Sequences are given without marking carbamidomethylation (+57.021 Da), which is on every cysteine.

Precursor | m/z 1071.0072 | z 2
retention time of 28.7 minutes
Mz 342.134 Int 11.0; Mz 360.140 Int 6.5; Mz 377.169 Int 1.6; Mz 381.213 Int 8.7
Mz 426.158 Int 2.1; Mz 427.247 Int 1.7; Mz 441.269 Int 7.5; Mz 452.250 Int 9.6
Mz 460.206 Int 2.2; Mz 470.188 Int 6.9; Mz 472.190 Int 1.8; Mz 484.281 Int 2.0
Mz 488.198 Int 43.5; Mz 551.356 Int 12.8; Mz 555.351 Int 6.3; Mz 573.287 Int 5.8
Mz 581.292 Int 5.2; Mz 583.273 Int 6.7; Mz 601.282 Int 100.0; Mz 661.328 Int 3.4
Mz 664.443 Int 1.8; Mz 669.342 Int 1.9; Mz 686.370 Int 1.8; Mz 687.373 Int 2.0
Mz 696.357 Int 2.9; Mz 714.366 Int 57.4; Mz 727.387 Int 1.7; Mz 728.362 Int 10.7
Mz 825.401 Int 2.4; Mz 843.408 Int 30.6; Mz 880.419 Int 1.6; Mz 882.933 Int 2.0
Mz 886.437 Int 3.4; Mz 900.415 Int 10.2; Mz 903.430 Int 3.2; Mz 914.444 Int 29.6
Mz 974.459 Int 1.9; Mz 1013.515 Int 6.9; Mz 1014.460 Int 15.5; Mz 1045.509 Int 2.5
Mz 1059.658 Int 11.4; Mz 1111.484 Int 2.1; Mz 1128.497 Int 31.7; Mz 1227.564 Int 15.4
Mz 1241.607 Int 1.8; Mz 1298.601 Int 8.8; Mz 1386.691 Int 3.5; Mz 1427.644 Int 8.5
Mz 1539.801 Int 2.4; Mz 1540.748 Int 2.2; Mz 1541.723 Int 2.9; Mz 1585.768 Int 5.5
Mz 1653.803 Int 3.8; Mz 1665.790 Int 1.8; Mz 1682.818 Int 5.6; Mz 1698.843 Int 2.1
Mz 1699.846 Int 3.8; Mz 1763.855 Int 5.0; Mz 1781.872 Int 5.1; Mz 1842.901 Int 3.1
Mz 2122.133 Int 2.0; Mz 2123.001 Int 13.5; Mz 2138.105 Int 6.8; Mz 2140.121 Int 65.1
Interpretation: [Formyl]-TTEQLIEAVNNGDFEAYAK
Probability: 90%
Modifications: formylation on the N-terminus
Formula: C93H141N23O35
Explained intensity: 67%
Backbone bonds with an ion: 13 of 18
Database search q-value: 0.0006
Source protein: Calcium/calmodulin-dependent protein kinase type II subunit beta (Camk2b, P28652)
Protein positions: 417-435
Species: Mus musculus
Measured neutral mass: 2140.000 Da
Explained peaks:
601.282	b5
714.366	b6
488.198	b4
1128.497	y10
843.408	b7
914.444	b8
1014.460	y9
1227.564	y11
728.362	y6
900.415	y8
452.250	y4
381.213	y3
1427.644	y13
470.188	b4-H2O
1013.515	b9
583.273	b5-H2O
360.140	b3
573.287	a5
581.292	y5
1781.872	y16
1763.855	y16-H2O
1653.803	y15
696.357	b6-H2O
825.401	b7-H2O
460.206	a4
882.933	y16-NH3 2+
686.370	a6
1241.607	b11

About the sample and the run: The sample analysed here came from Mus musculus. Brain tissue sonicated in urea/SDS lysis buffer, lipid and nucleic acid removal, pre-clearing, enrichment of azide-labelled proteins on DBCO agarose beads, digestion, desalting; nanoElute C18 25 cm, 32 min gradient, timsTOF Pro DDA-PASEF. Recorded for this sample: extract: BONCAT-labelled protein enrichment (DBCO beads). Enzyme used for proteolysis: trypsin. Spectra from timsTOF Pro.